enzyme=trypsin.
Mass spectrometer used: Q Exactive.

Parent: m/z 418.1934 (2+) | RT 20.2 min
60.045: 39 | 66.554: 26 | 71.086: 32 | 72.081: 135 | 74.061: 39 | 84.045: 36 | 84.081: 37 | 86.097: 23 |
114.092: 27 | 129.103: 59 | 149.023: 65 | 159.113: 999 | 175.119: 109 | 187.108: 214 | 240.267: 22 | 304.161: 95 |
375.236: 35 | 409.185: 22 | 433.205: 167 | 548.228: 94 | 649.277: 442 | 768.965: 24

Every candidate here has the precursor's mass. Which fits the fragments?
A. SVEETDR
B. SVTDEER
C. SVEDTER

The answer is B. Looking at matched b and y ions, we get 3 for A, 6 for B and 4 for C.

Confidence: confident
Interpreted peaks: 60.045 -> a1 | 72.081 -> immonium V | 74.061 -> immonium T | 84.045 -> immonium E-H2O | 159.113 -> a2 | 175.119 -> y1 | 187.108 -> b2 | 304.161 -> y2 | 409.185 -> precursor-H2O++ | 433.205 -> y3 | 548.228 -> y4 | 649.277 -> y5